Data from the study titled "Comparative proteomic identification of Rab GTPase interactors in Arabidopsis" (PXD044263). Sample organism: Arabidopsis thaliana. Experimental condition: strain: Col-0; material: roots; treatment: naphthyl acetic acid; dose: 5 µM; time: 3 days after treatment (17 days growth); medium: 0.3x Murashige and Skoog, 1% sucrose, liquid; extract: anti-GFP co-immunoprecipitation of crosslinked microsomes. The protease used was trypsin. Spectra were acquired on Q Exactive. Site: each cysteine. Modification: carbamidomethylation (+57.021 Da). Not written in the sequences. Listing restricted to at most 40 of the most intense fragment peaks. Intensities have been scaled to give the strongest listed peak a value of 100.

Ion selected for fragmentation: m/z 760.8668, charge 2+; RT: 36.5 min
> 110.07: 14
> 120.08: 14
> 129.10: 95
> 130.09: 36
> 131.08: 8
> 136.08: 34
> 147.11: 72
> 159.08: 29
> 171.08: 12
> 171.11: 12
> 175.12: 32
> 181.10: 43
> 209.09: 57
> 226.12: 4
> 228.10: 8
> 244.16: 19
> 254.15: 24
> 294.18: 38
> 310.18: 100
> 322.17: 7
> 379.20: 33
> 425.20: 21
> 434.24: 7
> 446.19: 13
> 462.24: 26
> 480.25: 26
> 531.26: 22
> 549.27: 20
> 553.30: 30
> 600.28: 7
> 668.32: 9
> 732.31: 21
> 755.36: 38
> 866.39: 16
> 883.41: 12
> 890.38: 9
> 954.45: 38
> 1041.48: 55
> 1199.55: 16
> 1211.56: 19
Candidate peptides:
- [Gln->pyro-Glu]-QPIGTSAQSDKDYK - high
Modifications: cyclisation to pyroglutamate on the N-terminus; Elemental formula: C65H101N17O25; Error: +2.4 ppm; Intensity explained: 83%; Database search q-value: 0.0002; Residues the ladder does not order: Q1-P2
What each peak is: 129.10 [y1-H2O], 130.09 [y1-NH3], 131.08 [internal GT-CO], 136.08 [imm. Y], 147.11 [y1], 159.08 [internal GT], 171.11 [internal IG], 181.10 [a2], 209.09 [b2], 294.18 [a3], 310.18 [y2], 322.17 [b3], 379.20 [b4], 425.20 [y3], 446.19 [internal SDKD], 462.24 [b5-H2O], 480.25 [b5], 549.27 [b6-H2O], 553.30 [y4], 600.28 [y11^2], 668.32 [y5], 755.36 [y6], 866.39 [y7-NH3], 883.41 [y7], 954.45 [y8], 1041.48 [y9], 1199.55 [y11], 1211.56 [b12]